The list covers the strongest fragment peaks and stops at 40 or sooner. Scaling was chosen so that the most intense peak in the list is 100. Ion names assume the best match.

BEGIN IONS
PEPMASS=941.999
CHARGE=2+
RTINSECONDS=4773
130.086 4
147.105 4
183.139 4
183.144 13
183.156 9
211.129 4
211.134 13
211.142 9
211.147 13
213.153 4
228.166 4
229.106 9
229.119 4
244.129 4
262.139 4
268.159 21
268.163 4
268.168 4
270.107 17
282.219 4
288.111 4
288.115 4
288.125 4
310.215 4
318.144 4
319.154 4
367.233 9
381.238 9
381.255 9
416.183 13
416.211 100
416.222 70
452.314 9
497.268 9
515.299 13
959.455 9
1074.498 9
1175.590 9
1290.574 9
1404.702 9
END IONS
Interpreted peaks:
- y2, 262.14
- y4, 416.21
- y9, 959.46
- y10, 1074.50
- y12, 1290.57
- b3, 268.16
- b4, 381.26
- y1-NH3, 130.09
- y2-H2O, 244.13
- y5-H2O, 497.27
- PGD internal, 270.11
- IVPG internal, 367.23
Best match: GLPIVLDTDSEDIVPGDK
Probability correct: 90%
Modified residues: none; Formula: C82H135N19O31; Monoisotopic mass: 1881.9571 Da; Explained intensity: 40%; Backbone bonds with an ion: 7 of 17; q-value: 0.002; Termini: one end was not made by the enzyme

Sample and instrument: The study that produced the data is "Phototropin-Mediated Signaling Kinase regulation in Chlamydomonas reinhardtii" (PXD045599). Source organism: Chlamydomonas reinhardtii. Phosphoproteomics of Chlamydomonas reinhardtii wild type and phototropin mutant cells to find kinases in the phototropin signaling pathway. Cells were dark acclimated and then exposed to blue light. Cleavage enzyme: trypsin. Instrument = TripleTOF 5600.